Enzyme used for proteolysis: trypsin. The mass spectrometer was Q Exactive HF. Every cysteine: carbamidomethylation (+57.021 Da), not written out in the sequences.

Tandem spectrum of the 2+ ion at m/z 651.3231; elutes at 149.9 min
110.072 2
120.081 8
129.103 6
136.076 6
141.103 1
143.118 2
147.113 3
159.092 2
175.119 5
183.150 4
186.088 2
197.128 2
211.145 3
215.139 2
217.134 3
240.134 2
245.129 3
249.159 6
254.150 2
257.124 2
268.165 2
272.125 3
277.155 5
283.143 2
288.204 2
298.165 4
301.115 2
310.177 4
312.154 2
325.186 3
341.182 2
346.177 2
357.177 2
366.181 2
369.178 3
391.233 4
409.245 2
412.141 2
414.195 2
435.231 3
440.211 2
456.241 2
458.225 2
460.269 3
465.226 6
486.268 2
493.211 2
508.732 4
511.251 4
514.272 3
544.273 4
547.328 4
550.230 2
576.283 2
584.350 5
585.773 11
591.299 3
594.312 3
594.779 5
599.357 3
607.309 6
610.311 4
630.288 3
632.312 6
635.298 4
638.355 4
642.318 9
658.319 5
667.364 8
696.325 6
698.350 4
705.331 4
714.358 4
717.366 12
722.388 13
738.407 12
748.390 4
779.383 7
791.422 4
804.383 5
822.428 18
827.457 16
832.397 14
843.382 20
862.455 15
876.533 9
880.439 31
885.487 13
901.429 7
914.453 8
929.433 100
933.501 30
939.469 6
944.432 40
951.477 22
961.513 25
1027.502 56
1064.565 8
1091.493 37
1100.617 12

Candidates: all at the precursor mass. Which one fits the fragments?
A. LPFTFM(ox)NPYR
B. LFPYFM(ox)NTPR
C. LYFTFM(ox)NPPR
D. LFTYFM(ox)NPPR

Answer: A, LPFTFM(ox)NPYR. Matched fragment ions of the b and y series: 7 for A, 4 for B, 3 for C and 2 for D.

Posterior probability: 0.99
What each peak is: immonium F at 120.08; immonium Y at 136.08; y1 at 175.12; a2 at 183.15; b2 at 211.15; y3 at 435.23; y9-H2O²⁺ at 585.77; y9²⁺ at 594.78; y5-CH4SO at 632.31; prec-H2O²⁺ at 642.32; y6-CH4SO at 779.38; y6 at 843.38; y7 at 944.43; y8-CH4SO at 1027.50; y8 at 1091.49
Probable co-eluting peptide: KVPEVNAFIEGNEIVYK/3 at m/z 650.35, with y1 at 147.11; y2 at 310.18; y3 at 409.25; b8 at 885.49; y8 at 951.48; y9 at 1064.57